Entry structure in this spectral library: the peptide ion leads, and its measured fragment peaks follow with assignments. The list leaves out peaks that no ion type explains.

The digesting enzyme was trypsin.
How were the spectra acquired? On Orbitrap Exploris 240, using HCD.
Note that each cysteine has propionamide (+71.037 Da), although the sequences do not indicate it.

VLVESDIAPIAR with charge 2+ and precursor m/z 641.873
175.1195 245 y1+
185.1649 979 a2+
201.1232 269 int. VE-CO
213.1604 999 b2+
229.1175 241 int. VE
312.2297 207 b3+
456.2935 242 y4+
527.3276 346 y5+
755.4323 196 y7+
842.4719 662 y8+
971.5183 690 y9+
1070.5822 607 y10+
Reliability: 99%

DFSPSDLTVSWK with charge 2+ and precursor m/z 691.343
147.1127 377 y1+
159.0920 273 immonium W
235.1074 999 a2+
263.1028 361 b2+
300.1208 89 int. PSD
350.1372 88 b3+
420.2246 149 y3+
516.7713 325 y9++
519.2907 85 y4+
551.2814 105 y10-H2O++
733.4251 101 y6+
848.4483 139 y7+
935.4874 269 y8+
1032.5355 430 y9+
1119.5697 169 y10+
Reliability: 90%

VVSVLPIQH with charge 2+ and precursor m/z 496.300
110.0714 39 immonium H
156.0765 157 y1+
159.1124 96 int. VS-CO
171.1489 999 a2+
183.1490 57 int. LP-CO
185.1646 19 int. VL-CO
187.1073 116 int. VS
199.1438 357 b2+
211.1438 79 int. LP
213.1599 22 int. VL
247.6389 36 y4++
266.1247 111 y2-H2O+
267.1079 182 y2-NH3+
268.1653 193 b3-H2O+
282.1815 15 int. SVL-H2O
284.1345 168 y2+
286.1752 90 b3+
300.1920 55 int. SVL
304.1814 27 y5++
324.2279 12 int. LPI
339.2014 294 int. PIQ
367.2328 48 b4-H2O+
399.2603 33 int. VSVL
452.2867 56 int. LPIQ
476.2610 26 y4-H2O+
477.2456 29 y4-NH3+
494.2712 705 y4+
607.3565 219 y5+
706.4199 34 y6+
775.4453 49 y7-H2O+
793.4553 284 y7+
892.5246 21 y8+
Reliability: 99%